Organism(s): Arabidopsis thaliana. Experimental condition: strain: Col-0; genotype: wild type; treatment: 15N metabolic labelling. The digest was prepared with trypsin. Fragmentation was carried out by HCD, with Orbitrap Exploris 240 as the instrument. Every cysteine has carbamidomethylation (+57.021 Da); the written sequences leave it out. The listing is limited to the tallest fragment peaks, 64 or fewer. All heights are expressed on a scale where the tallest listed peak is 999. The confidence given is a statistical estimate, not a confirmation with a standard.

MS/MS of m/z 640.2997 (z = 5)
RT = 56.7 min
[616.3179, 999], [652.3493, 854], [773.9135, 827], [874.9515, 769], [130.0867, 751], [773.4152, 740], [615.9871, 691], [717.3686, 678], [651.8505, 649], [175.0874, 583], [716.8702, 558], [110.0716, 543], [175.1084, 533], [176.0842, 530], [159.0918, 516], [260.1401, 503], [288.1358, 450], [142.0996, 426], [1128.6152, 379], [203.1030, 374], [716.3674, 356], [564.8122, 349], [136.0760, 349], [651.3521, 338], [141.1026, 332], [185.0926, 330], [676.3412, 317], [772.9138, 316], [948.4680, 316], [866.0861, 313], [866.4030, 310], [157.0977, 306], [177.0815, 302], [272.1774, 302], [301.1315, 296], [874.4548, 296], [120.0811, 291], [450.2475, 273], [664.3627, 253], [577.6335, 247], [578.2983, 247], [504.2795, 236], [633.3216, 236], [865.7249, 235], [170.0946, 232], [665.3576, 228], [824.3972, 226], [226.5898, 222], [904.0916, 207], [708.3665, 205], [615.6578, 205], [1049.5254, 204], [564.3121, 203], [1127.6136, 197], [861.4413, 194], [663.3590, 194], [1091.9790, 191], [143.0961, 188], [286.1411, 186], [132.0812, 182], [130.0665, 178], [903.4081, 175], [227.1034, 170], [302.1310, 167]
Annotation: y4 at 504.2795 | y5 at 633.3216 | y7 at 861.4413 | y8 at 948.4680 | y9 at 1049.5254 | y22+++ at 865.7249 | b2 at 203.1030 | b2-H2O at 185.0926 | b3-H2O at 286.1411 | a2 at 175.1084 | immonium H at 110.0716 | immonium F at 120.0811 | immonium W at 159.0918
Top hit: TTTWIWNLHADAHDFDSHTSDLEEISR
Conf.: good
Mods: none
Molecular formula: C140H201N39O48
Mass error: +4.2 ppm
Matched intensity: 18%
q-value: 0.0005